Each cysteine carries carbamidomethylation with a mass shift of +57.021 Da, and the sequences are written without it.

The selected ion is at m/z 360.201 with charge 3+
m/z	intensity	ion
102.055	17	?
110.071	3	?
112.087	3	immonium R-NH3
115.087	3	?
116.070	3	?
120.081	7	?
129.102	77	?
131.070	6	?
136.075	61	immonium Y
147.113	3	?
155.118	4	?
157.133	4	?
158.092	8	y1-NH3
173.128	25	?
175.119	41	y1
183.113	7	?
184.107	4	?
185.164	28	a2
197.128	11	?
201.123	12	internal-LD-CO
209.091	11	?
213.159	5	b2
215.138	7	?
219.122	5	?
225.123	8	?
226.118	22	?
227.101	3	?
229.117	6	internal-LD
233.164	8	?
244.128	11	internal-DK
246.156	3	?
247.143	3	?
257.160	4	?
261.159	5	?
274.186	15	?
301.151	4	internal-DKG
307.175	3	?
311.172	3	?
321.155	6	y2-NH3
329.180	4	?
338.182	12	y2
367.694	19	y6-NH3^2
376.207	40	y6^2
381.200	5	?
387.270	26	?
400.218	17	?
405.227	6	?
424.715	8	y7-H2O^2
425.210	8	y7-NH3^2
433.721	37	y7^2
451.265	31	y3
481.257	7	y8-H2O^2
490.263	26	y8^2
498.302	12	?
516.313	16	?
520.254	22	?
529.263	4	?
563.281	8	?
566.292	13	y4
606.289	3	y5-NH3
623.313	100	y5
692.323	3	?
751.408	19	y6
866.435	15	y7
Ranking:
1. VLDKGDIYR, 0.99
Monoisotopic mass: 1077.5819 Da
Matched intensity: 57%
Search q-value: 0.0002
Protein match: methionine--tRNA ligase (AXG93_4022s1150, A0A176W0G5)
Protein positions: 253-261
Protein's organism: Marchantia polymorpha
Stretches of unproven order: none

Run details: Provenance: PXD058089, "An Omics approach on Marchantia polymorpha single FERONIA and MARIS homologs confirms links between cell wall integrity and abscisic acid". The specimen is from Marchantia polymorpha. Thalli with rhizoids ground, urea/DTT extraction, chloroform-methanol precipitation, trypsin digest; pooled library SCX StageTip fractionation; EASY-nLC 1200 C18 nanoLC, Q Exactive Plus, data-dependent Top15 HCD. Sample details: run type: fraction series; material: thallus with rhizoids; pooled conditions: Tak-1, Tak-2, Mpfer-1, Mpmri-1; extract: strong cation exchange fractionation; fraction: SCX fraction 8. Proteins were proteolysed with trypsin. For these measurements the instrument was Q Exactive Plus and fragmentation was done by HCD.